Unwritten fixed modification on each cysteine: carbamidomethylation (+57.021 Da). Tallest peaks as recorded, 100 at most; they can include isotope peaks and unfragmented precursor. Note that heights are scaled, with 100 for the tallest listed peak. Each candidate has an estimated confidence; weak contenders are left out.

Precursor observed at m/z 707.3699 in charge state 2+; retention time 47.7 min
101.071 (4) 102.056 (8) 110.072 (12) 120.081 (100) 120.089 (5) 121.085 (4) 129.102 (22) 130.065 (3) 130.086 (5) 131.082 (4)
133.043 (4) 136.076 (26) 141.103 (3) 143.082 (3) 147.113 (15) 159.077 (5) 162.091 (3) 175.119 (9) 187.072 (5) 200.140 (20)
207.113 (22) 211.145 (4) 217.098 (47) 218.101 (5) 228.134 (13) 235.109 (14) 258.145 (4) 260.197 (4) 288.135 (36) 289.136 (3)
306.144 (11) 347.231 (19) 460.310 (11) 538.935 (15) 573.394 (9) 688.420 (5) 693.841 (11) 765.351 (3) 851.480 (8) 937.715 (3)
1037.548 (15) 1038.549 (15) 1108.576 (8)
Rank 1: FSAAGEYDILSIK
Assignment confidence: firm, 99%
Other candidates: none in contention
Modified residues: none; Elemental formula: C65H100N14O21; Bond coverage: 10 of 12; Taxon: Mus musculus; Stretches of unproven order: F1-S2, G5-E6
Assignments: 102.056 = E immonium, 120.081 = F immonium, 121.085 = F immonium M+1, 129.102 = y1-H2O, 130.086 = y1-NH3, 131.082 = int(SA-CO), 136.076 = Y immonium, 143.082 = int(AA), 147.113 = y1, 159.077 = int(SA), 187.072 = int(GE), 207.113 = a2, 217.098 = b2-H2O, 218.101 = b2-H2O M+1, 235.109 = b2, 260.197 = y2, 288.135 = b3-H2O, 289.136 = b3-H2O M+1, 306.144 = b3, 347.231 = y3, 460.310 = y4, 573.394 = y5, 688.420 = y6, 851.480 = y7, 1037.548 = y9, 1038.549 = y9 M+1, 1108.576 = y10

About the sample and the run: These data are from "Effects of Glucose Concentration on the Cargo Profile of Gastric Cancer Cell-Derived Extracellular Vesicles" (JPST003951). Sample: Mus musculus. EVs isolated from conditioned media of GAN-KP cells; proteins analysed by LC-MS/MS on a Q Exactive and searched against SwissProt Mus musculus. Recorded for this sample: strain: GAN-KP gastric cancer cells; material: extracellular vesicles from conditioned medium. The digestion used trypsin. Spectrometer: Q Exactive.